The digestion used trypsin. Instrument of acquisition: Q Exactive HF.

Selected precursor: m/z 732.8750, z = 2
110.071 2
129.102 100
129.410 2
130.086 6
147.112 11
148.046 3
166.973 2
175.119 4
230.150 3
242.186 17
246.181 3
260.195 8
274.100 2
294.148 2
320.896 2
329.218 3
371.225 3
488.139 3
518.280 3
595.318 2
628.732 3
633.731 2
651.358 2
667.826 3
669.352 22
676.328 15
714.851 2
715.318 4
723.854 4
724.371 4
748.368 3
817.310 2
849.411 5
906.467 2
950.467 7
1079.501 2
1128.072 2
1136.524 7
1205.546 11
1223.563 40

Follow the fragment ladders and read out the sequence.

The precursor ion at m/z 732.8750 carries charge 2+, so its neutral mass is 1463.735 Da.

y ladder from the C-terminus, baseline water + proton = 19.018:
y1 147.112: +128.094 = K
y2 260.195: +113.083 = L/I
y4 518.280: +258.085 = a mass that would fit E + E
y6 748.368: +230.088 = possibly E + T
y7 849.411: +101.043 = T
y8 950.467: +101.056 = T
y9 1079.501: +129.034 = E
y10 1136.524: +57.023 = G
y11 1223.563: +87.039 = S
From the last y ion to the whole peptide (MH+): 241.18 = possibly K + L/I

Stepping through the b ions from the N-terminus, beginning from a proton (1.007):
b2 242.186: +241.179 = possibly K + L/I
b3 329.218: +87.032 = S
b? 1205.546: +876.328 = residues left unassigned
From the last b ion to the whole peptide (MH+, less water): 241.19 = possibly K + L/I

The steps fix [241.179]SGETT[230.088][258.085]LK, where a mass stands for residues that they leave open. Read L as L or I.

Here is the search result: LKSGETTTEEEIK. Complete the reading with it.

241.179: LK, 241.179 by calculation
230.088: TE, 230.090 by calculation
258.085: EE, 258.085 by calculation
Peptide mass: 1463.736 Da (calculated).

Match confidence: near certain, 99%
Fragment assignments: 147.112: y1, 260.195: y2, 518.280: y4, 748.368: y6, 849.411: y7, 950.467: y8, 1079.501: y9, 1136.524: y10, 1223.563: y11, 676.328: y12^2, 242.186: b2, 329.218: b3, 1205.546: b11, 129.102: y1-H2O, 130.086: y1-NH3, 371.225: y3-H2O, 667.826: y12-NH3^2, 274.100: internal SGE